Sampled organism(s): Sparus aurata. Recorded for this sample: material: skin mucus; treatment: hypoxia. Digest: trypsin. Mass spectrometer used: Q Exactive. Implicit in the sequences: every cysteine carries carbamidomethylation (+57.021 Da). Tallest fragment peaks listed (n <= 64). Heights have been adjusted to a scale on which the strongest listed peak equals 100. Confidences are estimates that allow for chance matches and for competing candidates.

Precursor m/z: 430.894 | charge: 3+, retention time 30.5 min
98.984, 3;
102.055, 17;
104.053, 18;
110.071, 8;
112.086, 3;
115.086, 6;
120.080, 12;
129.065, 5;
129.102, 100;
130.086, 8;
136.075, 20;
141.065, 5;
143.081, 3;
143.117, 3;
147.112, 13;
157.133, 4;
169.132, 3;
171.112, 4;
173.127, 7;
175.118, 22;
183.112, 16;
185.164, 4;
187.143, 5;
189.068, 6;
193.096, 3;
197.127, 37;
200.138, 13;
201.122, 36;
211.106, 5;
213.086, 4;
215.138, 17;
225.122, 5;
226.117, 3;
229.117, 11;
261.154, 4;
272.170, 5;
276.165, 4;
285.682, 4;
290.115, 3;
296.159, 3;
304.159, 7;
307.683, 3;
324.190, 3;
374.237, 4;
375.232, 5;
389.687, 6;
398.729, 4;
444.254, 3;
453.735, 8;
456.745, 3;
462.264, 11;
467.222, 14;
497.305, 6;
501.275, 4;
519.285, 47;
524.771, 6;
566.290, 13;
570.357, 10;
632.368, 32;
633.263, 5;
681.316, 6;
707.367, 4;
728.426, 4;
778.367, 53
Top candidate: ELAAKPDVYER (prob. 99%)
Formula: C57H91N15O19; Monoisotopic mass: 1289.6616 Da; Bonds covered: 8 of 10; Protein match: DNA replication licensing factor MCM4 (MCM4, A0A671UPR7); Location: 460-470; Organism: Sparus aurata
Fragment matches: y1 175.118; y2 304.159; y3 467.222; y4 566.290; y5 681.316; y6 778.367; y6++ 389.687; y7++ 453.735; y9++ 524.771; b2-H2O 225.122; b3-H2O 296.159; b7-H2O 707.367; a1 102.055; a2 215.138; immonium R-NH3 112.086; immonium Y 136.075
Further peaks fit a co-eluting peptide: EVLGSVTR, 2+, precursor 430.75. Ions: b2 229.117; y2 276.165; y3 375.232; y4 462.264; y5 519.285; y6 632.368